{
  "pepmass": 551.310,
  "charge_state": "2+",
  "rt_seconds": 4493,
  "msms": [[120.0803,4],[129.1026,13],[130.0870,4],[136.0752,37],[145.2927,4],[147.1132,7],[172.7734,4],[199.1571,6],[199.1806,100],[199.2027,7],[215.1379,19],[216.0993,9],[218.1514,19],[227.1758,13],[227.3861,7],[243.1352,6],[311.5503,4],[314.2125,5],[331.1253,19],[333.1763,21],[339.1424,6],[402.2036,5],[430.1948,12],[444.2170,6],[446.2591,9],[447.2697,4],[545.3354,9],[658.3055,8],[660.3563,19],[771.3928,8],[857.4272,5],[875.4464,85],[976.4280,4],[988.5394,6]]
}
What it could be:
#1 LISQDVLDAK, 99%
Modifications: none; Formula: C48H84N12O17; Explained intensity: 74%; Protein: Isoprenyl transferase (uppS, Q97SR4); Location: 159-168; Precursor neutral mass: 1100.605 Da; Residues whose order the peaks leave open: none
Labelled peaks:
- 129.1026: y1-H2O
- 130.0870: y1-NH3
- 147.1132: y1
- 199.1806: a2
- 216.0993: int. SQ
- 218.1514: y2
- 227.1758: b2
- 314.2125: b3
- 331.1253: int. SQD
- 333.1763: y3
- 430.1948: int. SQDV
- 446.2591: y4
- 545.3354: y5
- 660.3563: y6
- 771.3928: y7-NH3
- 857.4272: y8-H2O
- 875.4464: y8
- 988.5394: y9

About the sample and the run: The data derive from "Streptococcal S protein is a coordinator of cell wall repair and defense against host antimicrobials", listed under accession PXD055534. Derived from Streptococcus pneumoniae D39. For digestion, trypsin was used. The instrument used was Orbitrap Exploris 480.